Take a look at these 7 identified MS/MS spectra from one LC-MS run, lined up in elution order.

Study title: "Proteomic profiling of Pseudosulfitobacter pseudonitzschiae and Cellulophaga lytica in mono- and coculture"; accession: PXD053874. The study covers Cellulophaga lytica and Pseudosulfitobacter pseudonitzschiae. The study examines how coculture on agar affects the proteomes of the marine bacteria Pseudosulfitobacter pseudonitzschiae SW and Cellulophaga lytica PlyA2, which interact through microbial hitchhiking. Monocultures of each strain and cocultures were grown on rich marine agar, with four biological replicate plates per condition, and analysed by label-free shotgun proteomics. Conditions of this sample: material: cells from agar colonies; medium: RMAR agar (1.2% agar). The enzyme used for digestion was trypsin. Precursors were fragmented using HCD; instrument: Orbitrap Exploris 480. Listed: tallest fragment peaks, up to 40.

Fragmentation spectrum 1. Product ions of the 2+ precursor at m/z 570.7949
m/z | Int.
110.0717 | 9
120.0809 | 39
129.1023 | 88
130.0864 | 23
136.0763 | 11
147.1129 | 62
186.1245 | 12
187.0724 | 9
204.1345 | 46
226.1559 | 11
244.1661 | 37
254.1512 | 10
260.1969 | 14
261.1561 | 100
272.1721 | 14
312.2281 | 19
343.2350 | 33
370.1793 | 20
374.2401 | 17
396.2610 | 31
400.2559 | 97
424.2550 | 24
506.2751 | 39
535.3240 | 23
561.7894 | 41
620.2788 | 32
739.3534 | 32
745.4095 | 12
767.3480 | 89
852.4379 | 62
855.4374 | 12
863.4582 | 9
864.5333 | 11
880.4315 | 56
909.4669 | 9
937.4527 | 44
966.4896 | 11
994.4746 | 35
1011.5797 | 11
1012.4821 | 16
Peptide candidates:
1. ERYGNFIGGK 0.99
Calculated monoisotopic mass: 1139.5724 Da
Cleavages seen: 7 of 9
Measured neutral mass: 1139.575 Da
Peak identities: 261.1561 y3, 767.3480 b6, 129.1023 y1-H2O, 147.1129 y1, 852.4379 a7, 880.4315 b7, 204.1345 y2, 937.4527 b8, 561.7894 prec-H2O^2+, 506.2751 y9^2+, 120.0809 imm(F), 994.4746 b9, 739.3534 a6, 620.2788 b5, 130.0864 y1-NH3, 374.2401 y4, 186.1245 y2-H2O, 855.4374 y8, 136.0763 imm(Y)

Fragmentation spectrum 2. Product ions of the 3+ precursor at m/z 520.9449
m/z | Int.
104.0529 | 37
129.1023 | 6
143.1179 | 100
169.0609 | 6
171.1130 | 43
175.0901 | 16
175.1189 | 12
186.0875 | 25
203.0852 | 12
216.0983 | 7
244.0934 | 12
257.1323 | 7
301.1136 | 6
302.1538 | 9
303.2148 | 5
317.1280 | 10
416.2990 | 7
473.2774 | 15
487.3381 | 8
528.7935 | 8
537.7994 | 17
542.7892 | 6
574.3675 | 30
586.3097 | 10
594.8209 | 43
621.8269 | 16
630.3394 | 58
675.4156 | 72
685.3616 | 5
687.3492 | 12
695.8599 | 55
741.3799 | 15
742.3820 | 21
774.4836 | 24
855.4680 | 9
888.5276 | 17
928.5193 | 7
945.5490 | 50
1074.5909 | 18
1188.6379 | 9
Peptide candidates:
1. AVMANEGNVTSALKR 0.99
Calculated monoisotopic mass: 1559.8090 Da
Cleavages seen: 13 of 14
Measured neutral mass: 1559.813 Da
Peak identities: 143.1179 a2, 675.4156 y6, 630.3394 y12^2+, 695.8599 y13^2+, 945.5490 y9, 594.8209 y11^2+, 171.1130 b2, 104.0529 imm(M), 574.3675 y5, 186.0875 AN internal, 774.4836 y7, 1074.5909 y10, 888.5276 y8, 537.7994 y10^2+, 621.8269 y12-NH3^2+, 175.0901 MA-CO internal, 473.2774 y9^2+, 203.0852 MA internal, 687.3492 y13-NH3^2+, 244.0934 NE internal, 175.1189 y1, 586.3097 y11-NH3^2+, 317.1280 MAN internal, 302.1538 b3, 1188.6379 y11, 528.7935 y10-H2O^2+, 487.3381 y4, 416.2990 y3, 928.5193 y9-NH3, 216.0983 NE-CO internal, 301.1136 NEG internal, 303.2148 y2

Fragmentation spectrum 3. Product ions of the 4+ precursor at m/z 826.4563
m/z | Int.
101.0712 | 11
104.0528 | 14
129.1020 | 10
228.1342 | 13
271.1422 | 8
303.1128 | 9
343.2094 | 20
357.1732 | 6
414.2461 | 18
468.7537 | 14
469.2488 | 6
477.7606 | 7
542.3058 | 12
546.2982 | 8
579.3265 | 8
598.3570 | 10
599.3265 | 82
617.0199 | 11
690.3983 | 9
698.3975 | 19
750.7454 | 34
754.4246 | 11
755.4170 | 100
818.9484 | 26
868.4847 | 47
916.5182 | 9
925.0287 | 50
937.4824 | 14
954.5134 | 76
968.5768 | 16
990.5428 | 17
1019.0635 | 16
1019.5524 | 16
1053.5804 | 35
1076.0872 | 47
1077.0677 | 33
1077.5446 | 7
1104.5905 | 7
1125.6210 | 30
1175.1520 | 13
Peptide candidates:
1. GALDKIKLEPSQVQEVLMGNVVQAGVGQAPAR 0.99
Calculated monoisotopic mass: 3301.7816 Da
Cleavages seen: 19 of 31
Measured neutral mass: 3301.796 Da
Peak identities: 755.4170 y8, 599.3265 y6, 954.5134 y10, 925.0287 b17^2+, 868.4847 b16^2+, 1076.0872 b20^2+, 1053.5804 y11, 750.7454 b21^3+, 1125.6210 b21^2+, 818.9484 b15^2+, 343.2094 y3, 698.3975 y7, 414.2461 y4, 990.5428 b18^2+, 968.5768 b9, 1019.0635 b19^2+, 937.4824 y10-NH3, 104.0528 imm(M), 1175.1520 b22^2+, 228.1342 QV internal, 542.3058 y5, 754.4246 b14^2+, 617.0199 b17^3+, 101.0712 a2, 598.3570 b6, 303.1128 MGN internal, 916.5182 b17-NH3^2+, 690.3983 b13^2+, 579.3265 b16^3+, 546.2982 b15^3+, 271.1422 GNV internal, 477.7606 y10^2+, 469.2488 y10-NH3^2+, 357.1732 b4

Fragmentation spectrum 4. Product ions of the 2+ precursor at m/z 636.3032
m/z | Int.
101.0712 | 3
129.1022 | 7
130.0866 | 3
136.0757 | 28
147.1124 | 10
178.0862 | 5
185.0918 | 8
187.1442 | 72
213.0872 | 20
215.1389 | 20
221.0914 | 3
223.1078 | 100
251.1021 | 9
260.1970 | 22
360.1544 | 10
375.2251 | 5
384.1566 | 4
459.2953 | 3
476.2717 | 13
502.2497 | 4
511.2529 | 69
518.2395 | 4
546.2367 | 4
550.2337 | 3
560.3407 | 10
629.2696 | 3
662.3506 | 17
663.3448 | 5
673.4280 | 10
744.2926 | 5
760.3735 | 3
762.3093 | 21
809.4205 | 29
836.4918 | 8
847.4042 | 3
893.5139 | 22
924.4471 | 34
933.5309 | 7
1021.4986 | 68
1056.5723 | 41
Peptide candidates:
1. SYPDFWTDLK 0.99
Calculated monoisotopic mass: 1270.5870 Da
Cleavages seen: 8 of 9
Measured neutral mass: 1270.592 Da
Peak identities: 223.1078 a2, 511.2529 y8^2+, 1021.4986 y8, 924.4471 y7, 809.4205 y6, 136.0757 imm(Y), 260.1970 y2, 762.3093 PDFWTD internal, 213.0872 PD internal, 662.3506 y5, 476.2717 y4, 147.1124 y1, 360.1544 PDF internal, 251.1021 b2, 185.0918 PD-CO internal, 129.1022 y1-H2O, 375.2251 y3, 502.2497 y8-H2O^2+, 546.2367 PDFW internal, 130.0866 y1-NH3, 550.2337 DFWT internal

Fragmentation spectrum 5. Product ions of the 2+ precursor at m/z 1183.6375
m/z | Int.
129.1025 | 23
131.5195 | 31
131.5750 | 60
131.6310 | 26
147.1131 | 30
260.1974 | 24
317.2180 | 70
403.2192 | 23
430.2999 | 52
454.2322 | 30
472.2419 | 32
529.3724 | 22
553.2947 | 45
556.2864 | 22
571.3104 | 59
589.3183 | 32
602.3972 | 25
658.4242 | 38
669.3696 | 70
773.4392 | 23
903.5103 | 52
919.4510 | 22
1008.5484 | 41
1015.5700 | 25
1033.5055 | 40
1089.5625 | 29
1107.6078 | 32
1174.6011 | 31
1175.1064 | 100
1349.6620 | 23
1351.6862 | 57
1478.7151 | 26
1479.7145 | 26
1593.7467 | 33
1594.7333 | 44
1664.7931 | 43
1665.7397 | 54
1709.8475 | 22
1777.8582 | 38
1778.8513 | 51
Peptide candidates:
1. NVRGELPLEVEDLEDEVLGLK 0.90
Calculated monoisotopic mass: 2365.2377 Da
Cleavages seen: 11 of 20
Measured neutral mass: 2365.260 Da
Peak identities: 1175.1064 prec-NH3^2+, 317.2180 y3, 669.3696 b6, 1351.6862 b12, 430.2999 y4, 1008.5484 b9, 1107.6078 b10, 147.1131 y1, 1015.5700 y9, 260.1974 y2, 129.1025 y1-H2O, 773.4392 y7, 529.3724 y5, 919.4510 b16^2+, 556.2864 b5
Probable second peptide in the scan: TSLTSVIADEMEADWDRVSIK (2+, m/z 1183.58): 403.2192 b4, 589.3183 b6, 602.3972 y5, 903.5103 y7, 1349.6620 y11

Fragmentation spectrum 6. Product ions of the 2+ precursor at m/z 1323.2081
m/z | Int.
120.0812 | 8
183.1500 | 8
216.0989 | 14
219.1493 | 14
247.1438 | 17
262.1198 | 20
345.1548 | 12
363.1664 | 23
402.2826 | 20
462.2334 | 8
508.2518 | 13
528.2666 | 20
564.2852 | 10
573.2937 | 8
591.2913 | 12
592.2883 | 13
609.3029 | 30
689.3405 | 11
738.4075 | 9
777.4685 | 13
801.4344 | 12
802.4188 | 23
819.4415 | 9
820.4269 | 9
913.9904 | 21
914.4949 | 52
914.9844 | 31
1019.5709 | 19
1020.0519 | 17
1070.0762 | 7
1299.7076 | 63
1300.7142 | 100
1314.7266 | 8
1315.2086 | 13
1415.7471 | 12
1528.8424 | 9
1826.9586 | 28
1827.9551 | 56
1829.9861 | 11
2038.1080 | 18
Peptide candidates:
1. FVFNTPIPTTLDPYYVFIDKVR 0.90
Calculated monoisotopic mass: 2644.3941 Da
Cleavages seen: 7 of 21
Measured neutral mass: 2644.402 Da
Peak identities: 1300.7142 y10 M+1, 1299.7076 y10, 1827.9551 y15 M+1, 609.3029 b5, 1826.9586 y15, 363.1664 FNT internal, 802.4188 b7-NH3, 913.9904 y15^2+, 528.2666 PTTLD internal, 402.2826 y3, 247.1438 b2, 219.1493 a2, 777.4685 y6, 508.2518 b4, 345.1548 FNT-H2O internal, 591.2913 b5-H2O, 801.4344 b7-H2O, 819.4415 b7, 462.2334 VFNT internal, 120.0812 imm(F)

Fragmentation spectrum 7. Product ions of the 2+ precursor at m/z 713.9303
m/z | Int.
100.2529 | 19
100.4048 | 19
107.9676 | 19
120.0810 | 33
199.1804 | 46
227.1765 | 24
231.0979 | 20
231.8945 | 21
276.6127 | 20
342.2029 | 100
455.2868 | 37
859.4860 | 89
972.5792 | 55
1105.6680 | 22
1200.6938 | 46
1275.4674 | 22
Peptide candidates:
1. LLDIIADIVNISK 0.90
Calculated monoisotopic mass: 1425.8443 Da
Cleavages seen: 4 of 12
Measured neutral mass: 1425.846 Da
Peak identities: 342.2029 b3, 859.4860 y8, 972.5792 y9, 199.1804 a2, 1200.6938 y11, 455.2868 b4, 227.1765 b2